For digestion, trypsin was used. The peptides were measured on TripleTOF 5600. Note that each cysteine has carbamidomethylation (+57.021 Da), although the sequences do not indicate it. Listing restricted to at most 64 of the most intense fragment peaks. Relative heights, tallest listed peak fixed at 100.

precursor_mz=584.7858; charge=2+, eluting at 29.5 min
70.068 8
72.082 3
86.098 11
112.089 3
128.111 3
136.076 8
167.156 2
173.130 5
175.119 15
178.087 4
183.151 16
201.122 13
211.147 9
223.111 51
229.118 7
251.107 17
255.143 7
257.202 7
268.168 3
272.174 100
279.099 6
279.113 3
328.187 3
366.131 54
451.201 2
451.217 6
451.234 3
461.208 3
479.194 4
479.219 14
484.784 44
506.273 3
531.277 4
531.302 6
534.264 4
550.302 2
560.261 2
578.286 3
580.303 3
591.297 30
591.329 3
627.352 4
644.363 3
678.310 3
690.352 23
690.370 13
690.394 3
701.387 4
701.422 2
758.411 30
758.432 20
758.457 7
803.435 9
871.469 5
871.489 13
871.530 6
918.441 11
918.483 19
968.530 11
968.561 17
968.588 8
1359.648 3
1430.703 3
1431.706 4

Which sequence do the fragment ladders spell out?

For the precursor at m/z 584.7858 in charge state 2+, the neutral mass is 1167.557 Da.

y ladder as read from the C-terminus, with water plus a proton (19.018) as the base:
y1 175.119: +156.101 = R
y2 272.174: +97.055 = P
y4 534.264: +262.090 = a gap consistent with D + F, or M + M
y5 591.297: +57.033 = G
y6 690.352: +99.055 = V
y7 803.435: +113.083 = L/I
Delta (MH+ - last y): 365.13 = a stretch that the mass alone does not identify

From the N-terminus, the b series, with one proton (1.007) as its origin:
b2 251.107: +250.100 = a gap consistent with S + Y
b3 366.131: +115.024 = D
b4 479.219: +113.088 = L/I
b5 578.286: +99.067 = V

So far the sequence reads [250.100 Da]DLVG[262.090 Da]PR, with masses in place of the unread parts. I and L are not distinguished.

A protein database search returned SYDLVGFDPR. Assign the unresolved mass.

Gap 250.100 -> SY (250.095)
Gap 262.090 -> FD (262.095)
Calculated mass 1167.556 Da; observed 1167.557 Da.

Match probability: 99%
Labelled peaks:
175.119 y1+ +R
272.174 y2+ +P
534.264 y4+ +FD
591.297 y5+ +G
690.352 y6+ +V
803.435 y7+ +L
918.483 y8+ +D
251.107 b2+ +SY
366.131 b3+ +D
479.219 b4+ +L
578.286 b5+ +V
255.143 y2-NH3+
451.217 y8-NH3++
461.208 b4-H2O+
560.261 b5-H2O+
223.111 a2+
229.118 int. DL
279.099 int. YD
328.187 int. DLV
70.068 immonium P
72.082 immonium V
86.098 immonium L/I
112.089 immonium R-NH3
136.076 immonium Y